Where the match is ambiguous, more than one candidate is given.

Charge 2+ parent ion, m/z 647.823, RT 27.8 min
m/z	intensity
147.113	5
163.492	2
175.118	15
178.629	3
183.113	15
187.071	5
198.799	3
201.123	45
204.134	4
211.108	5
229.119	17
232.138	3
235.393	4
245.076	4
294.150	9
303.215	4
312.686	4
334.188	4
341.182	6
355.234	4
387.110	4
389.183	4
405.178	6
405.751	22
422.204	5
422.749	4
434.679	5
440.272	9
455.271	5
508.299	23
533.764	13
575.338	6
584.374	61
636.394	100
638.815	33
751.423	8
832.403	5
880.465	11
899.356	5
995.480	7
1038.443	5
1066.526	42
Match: EVADEDPVHRK
Probability correct: 99%
Theoretical neutral mass: 1293.6313 Da
Matched intensity: 57%
Backbone bonds with an ion: 8 of 10
Protein: UBP1-associated protein 2A (UBA2A, Q9LES2)
Residues: 131-141
Neutral mass: 1293.631 Da
Explained peaks:
  147.113 y1
  187.071 internal AD
  201.123 a2
  211.108 b2-H2O
  229.119 b2
  245.076 internal DE
  303.215 y2
  334.188 internal PVH
  440.272 y3
  533.764 y9²⁺
  636.394 y5
  638.815 prec-H2O²⁺
  751.423 y6
  880.465 y7
  995.480 y8
  1066.526 y9

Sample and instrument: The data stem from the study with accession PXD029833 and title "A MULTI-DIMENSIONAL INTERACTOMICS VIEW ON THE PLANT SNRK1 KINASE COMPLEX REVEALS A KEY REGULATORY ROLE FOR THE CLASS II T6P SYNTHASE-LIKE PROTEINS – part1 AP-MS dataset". Organism: Arabidopsis thaliana. Proteolytic enzyme: trypsin.